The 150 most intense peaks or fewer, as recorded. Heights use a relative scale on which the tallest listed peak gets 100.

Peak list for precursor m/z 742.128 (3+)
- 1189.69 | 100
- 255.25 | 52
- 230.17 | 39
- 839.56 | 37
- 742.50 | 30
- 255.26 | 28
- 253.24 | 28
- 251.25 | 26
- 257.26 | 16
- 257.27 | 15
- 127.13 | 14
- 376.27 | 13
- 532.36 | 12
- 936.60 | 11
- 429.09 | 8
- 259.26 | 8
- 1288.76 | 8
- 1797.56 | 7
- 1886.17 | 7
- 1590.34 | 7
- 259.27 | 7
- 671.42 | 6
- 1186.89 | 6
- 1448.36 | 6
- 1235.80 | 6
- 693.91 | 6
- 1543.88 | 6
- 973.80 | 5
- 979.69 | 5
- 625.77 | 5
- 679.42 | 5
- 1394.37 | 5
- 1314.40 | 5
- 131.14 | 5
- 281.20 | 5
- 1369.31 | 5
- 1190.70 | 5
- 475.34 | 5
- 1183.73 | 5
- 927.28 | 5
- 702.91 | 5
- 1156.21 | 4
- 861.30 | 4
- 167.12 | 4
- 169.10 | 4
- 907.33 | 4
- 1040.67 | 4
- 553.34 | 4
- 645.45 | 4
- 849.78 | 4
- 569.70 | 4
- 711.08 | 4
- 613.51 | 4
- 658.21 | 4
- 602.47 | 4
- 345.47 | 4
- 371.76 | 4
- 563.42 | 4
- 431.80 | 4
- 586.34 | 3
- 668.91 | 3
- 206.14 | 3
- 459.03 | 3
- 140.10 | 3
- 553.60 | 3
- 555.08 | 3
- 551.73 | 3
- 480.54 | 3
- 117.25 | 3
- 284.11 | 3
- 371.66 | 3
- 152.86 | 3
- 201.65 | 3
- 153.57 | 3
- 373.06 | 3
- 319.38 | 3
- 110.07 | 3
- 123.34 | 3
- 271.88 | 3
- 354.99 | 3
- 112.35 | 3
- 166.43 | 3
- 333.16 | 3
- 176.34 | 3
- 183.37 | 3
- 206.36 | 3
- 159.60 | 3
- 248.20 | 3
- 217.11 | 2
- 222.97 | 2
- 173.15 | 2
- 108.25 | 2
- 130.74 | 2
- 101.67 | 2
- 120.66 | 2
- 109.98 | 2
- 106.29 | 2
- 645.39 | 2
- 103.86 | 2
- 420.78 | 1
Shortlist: {"(+229.16)-VGFK(+229.16)PSDVPPPLGVK(+229.16)": "99%"}
PTMs: a TMT 6/10/11-plex tag on the N-terminus, a TMT 6/10/11-plex tag on K4 and a TMT 6/10/11-plex tag on K15; Monoisotopic mass: 2223.3600 Da; Explained intensity: 34%; Protein match: Dicarboxylate carrier UCP2 (A0A3Q2DR56); Neutral mass: 2223.362 Da
What each peak is:
376.27 y1
475.34 y2
532.36 y3
645.45 y4
371.76 y5^2
839.56 y6
936.60 y7
1189.69 b7
1288.76 b8
586.34 b7-18^2
230.17 intact tag
127.13 reporter
131.14 reporter
1190.70 b7 M+1

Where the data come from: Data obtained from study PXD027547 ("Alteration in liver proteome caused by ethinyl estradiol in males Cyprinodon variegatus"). This sample is of Cyprinodon variegatus origin. Liver proteins extracted in urea/thiourea/CHAPS by sonication, acetone precipitated, trypsin digested, TMT10-plex labelled, pooled, high-pH reversed-phase fractionated into 8 fractions; nanoLC (EASY-nLC) ESI-MS/MS on LTQ Orbitrap Elite. Digestion protease: trypsin. Instrument used: LTQ Orbitrap Elite.